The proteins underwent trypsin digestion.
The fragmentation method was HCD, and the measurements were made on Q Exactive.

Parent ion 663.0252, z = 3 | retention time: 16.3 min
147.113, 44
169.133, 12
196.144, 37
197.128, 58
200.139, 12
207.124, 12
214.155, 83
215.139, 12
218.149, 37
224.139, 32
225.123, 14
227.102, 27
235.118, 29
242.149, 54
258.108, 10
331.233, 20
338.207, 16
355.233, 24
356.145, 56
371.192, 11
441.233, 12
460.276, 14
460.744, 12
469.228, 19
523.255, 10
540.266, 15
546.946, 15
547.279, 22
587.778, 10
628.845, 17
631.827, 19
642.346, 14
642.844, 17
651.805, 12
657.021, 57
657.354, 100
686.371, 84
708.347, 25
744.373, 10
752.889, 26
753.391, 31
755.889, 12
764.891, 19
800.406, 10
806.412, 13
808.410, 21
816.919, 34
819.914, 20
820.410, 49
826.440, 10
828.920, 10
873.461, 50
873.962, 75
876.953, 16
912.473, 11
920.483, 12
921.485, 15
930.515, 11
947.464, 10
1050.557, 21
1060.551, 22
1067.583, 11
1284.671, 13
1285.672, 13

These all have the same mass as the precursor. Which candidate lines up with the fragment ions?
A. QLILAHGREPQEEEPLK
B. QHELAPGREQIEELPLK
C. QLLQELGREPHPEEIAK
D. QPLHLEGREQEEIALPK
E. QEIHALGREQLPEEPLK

Final answer: C, QLLQELGREPHPEEIAK. b and y ions matched to peaks: 6 for A, 1 for B, 15 for C, 2 for D and 3 for E.

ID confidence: 0.99
Ion assignments: y1 at 147.11 | y2-H2O at 200.14 | internal PH-CO at 207.12 | a2 at 214.16 | y2 at 218.15 | b2-H2O at 224.14 | b2-NH3 at 225.12 | internal EP at 227.10 | internal PH at 235.12 | b2 at 242.15 | internal QE at 258.11 | y3 at 331.23 | b3-NH3 at 338.21 | b3 at 355.23 | internal PEE at 356.15 | internal LQE at 371.19 | y4 at 460.28 | y8²⁺ at 460.74 | internal PEEI at 469.23 | internal PEEIA at 540.27 | y11²⁺ at 631.83 | b11-H2O²⁺ at 642.35 | b11-H2O²⁺ 13C at 642.84 | p-H2O³⁺ at 657.02 | p-NH3³⁺ at 657.35 | y6 at 686.37 | y13-NH3²⁺ at 744.37 | y13²⁺ at 752.89 | y13²⁺ 13C at 753.39 | b13-NH3²⁺ at 755.89 | y14-NH3²⁺ at 808.41 | y14²⁺ at 816.92 | b14-H2O²⁺ at 819.91 | b14-NH3²⁺ at 820.41 | b14²⁺ at 828.92 | y15²⁺ at 873.46 | y15²⁺ 13C at 873.96 | b15-NH3²⁺ at 876.95 | b16-NH3²⁺ at 912.47 | y8 at 920.48 | y16-NH3²⁺ at 921.49 | b9-NH3 at 1050.56 | b9 at 1067.58 | b11-NH3 at 1284.67 | b11-NH3 13C at 1285.67